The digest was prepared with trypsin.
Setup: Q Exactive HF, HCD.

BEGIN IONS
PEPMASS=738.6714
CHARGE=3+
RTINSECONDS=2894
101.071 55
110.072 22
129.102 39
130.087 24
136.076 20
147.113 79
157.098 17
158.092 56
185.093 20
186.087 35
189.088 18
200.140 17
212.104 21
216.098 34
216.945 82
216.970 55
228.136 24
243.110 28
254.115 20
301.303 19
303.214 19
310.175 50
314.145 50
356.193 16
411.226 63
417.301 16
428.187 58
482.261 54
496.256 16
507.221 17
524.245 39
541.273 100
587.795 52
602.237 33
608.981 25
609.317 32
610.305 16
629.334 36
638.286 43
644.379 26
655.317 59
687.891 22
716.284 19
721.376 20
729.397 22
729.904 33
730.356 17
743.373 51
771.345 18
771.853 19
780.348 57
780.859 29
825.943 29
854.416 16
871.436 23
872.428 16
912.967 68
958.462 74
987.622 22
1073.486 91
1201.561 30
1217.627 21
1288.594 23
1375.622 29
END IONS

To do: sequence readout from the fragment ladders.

The precursor at m/z 738.6714, charge 3+, has a neutral mass of 2212.992 Da.

y-ion series, C-terminus onward, starting at 19.018 (water plus a proton):
y1 147.113: +128.095 = K
y2 310.175: +163.062 = Y
y3 411.226: +101.051 = T
y4 482.261: +71.035 = A
y5 629.334: +147.073 = F
y6 743.373: +114.039 = N
y7 871.436: +128.063 = Q
y8 958.462: +87.026 = S
y9 1073.486: +115.024 = a mass that would fit D
y10 1201.561: +128.075 = Q
y11 1288.594: +87.033 = S
y12 1375.622: +87.028 = S
How far from the last y ion to MH+? 838.38 = a gap of unknown composition

In the b series, reading runs from the N-terminus and begins at a proton (1.007):
b2 186.087: +185.080 = perhaps A + N, or G + Q (order unknown)
b3 314.145: +128.058 = Q
b4 428.187: +114.042 = N
b5 541.273: +113.086 = L/I
b6 655.317: +114.044 = N

Between the cleavages of b 655.317 and y 1375.622, by the precursor mass: 184.07 = perhaps P + S (order unknown)

Result: <gap 185.080>QNLN<gap 184.07>SSQ<gap 115.024>SQNFATYK, incomplete where a mass is shown. L = Leu or Ile.

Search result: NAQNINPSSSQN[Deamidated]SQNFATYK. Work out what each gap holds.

185.080 = NA (calculated 185.080)
184.07 = PS (calculated 184.085)
115.024 = N[Deamidated] (calculated 115.027)
Its calculated mass is 2212.999 Da, and the precursor gives 2212.992.

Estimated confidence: 98%
Fragment assignments:
- immonium Q, 101.071
- y1-H2O, 129.102
- y1-NH3, 130.087
- immonium Y, 136.076
- y1, 147.113
- int(PS-CO), 157.098
- a2, 158.092
- int(PS), 185.093
- b2, 186.087
- int(NI-CO), 200.140
- int(NP), 212.104
- int(SQ), 216.098
- int(NI), 228.136
- int(QN), 243.110
- y2, 310.175
- b3, 314.145
- int(QNI), 356.193
- y3, 411.226
- b4, 428.187
- y4, 482.261
- b5-NH3, 524.245
- b5, 541.273
- int(PSSSQN[Deamidated]), 602.237
- y5, 629.334
- b6-NH3, 638.286
- b6, 655.317
- y6, 743.373
- y14-H2O++, 771.345
- y14-NH3++, 771.853
- y14++, 780.348
- y7-NH3, 854.416
- y7, 871.436
- y8, 958.462
- y9, 1073.486
- y10, 1201.561
- y11, 1288.594
- y12, 1375.622